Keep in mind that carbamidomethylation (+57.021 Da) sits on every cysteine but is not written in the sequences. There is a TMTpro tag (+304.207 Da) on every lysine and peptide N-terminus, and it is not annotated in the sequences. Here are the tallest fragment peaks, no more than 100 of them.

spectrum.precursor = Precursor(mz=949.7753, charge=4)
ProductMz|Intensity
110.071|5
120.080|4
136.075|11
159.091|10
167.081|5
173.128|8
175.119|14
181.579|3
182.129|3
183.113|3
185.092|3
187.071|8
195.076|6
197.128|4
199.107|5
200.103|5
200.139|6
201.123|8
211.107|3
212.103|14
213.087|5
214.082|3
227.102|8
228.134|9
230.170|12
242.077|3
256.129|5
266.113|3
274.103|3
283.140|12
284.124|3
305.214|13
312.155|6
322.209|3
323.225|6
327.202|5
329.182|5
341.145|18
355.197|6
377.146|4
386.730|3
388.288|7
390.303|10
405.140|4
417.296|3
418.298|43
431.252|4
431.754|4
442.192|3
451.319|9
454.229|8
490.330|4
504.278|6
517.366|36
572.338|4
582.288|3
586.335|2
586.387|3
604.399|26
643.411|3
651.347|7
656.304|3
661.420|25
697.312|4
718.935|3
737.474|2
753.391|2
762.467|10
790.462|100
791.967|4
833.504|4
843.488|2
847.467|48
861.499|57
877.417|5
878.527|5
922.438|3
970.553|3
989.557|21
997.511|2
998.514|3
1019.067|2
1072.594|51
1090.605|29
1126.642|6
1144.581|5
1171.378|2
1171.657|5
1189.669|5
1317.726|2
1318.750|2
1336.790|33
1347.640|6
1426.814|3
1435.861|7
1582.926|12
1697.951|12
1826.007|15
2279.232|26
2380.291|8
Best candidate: IVSGEAQTVQVTPENLQDFVGKPVFTVER
Assignment confidence: 0.99
Chemical formula: C158[13C]14H277N39[15N]4O52
Precursor mass error: +0.4 ppm
Intensity explained: 76%
Bonds covered: 21 of 28
Protein: Lon protease homolog, mitochondrial (Lonp1, Q8CGK3)
Protein positions: 716-744
Organism: Mus musculus
Precursor neutral mass: 3795.072 Da
Residues whose order the peaks leave open: P13-L16, G21-K22, P23-V24, T26-E28
Fragment matches: 120.080 is Imm-F, 173.128 is TV-CO internal, 175.119 is y1, 183.113 is TV-H2O internal, 187.071 is GE internal, 197.128 is PV internal, 199.107 is TP internal, 200.103 is AQ internal, 200.139 is VQ-CO internal, 201.123 is TV internal, 227.102 is PE internal, 228.134 is VQ internal, 274.103 is SGE internal, 305.214 is whole tag, 327.202 is VQV internal, 329.182 is QTV internal, 341.145 is PEN internal, 390.303 is a1, 418.298 is b1, 442.192 is TPEN internal, 454.229 is PENL internal, 490.330 is GK internal, 504.278 is y4, 517.366 is b2, 582.288 is PENLQ internal, 586.387 is b3-H2O, 604.399 is b3, 643.411 is b4-H2O, 651.347 is y5, 661.420 is b4, 697.312 is PENLQD internal, 762.467 is a5, 790.462 is b5, 791.967 is y11 2+, 833.504 is a6, 843.488 is b6-H2O, 847.467 is y7, 861.499 is b6, 989.557 is b7, 1072.594 is b8-H2O, 1090.605 is b8, 1171.657 is b9-H2O, 1189.669 is b9, 1317.726 is b10, 1336.790 is y9, 1435.861 is y10, 1582.926 is y11, 1697.951 is y12, 1826.007 is y13, 2279.232 is y17, 2380.291 is y18

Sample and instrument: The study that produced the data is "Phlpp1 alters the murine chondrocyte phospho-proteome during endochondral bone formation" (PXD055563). Sample from Mus musculus. Proteins were proteolysed with trypsin. Note that the instrument was Orbitrap Fusion Lumos.